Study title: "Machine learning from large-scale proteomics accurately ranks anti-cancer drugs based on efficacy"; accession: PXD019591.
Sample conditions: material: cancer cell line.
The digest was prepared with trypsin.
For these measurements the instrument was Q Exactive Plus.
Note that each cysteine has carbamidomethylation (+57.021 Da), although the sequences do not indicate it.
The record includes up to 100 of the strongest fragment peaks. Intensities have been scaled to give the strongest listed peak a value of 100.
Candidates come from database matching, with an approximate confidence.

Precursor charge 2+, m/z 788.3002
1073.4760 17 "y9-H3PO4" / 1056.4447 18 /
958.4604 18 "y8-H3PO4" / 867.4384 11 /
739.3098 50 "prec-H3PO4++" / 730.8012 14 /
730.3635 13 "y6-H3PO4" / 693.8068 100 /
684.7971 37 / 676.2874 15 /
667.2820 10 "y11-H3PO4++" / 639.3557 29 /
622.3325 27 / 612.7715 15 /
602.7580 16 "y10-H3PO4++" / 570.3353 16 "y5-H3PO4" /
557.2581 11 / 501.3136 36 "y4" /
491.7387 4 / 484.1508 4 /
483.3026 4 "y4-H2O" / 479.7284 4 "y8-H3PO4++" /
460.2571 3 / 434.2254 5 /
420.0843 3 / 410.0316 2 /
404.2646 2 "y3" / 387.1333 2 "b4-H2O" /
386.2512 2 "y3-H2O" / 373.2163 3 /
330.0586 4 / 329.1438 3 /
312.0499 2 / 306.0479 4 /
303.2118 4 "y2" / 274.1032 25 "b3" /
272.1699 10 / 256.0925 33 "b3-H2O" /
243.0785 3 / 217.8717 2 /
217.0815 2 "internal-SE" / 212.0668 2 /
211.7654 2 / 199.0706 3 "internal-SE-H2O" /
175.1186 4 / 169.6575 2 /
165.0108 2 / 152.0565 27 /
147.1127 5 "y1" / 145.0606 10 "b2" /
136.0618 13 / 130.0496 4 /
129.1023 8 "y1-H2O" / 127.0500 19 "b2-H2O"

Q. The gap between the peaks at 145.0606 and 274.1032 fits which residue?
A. For a gap of 129.0426, the match is glutamate (E), with residue mass 129.0426.

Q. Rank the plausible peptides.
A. GSEMDNNCS[Phospho]PTRK
Chance of being right: 99%
Runners-up: none in contention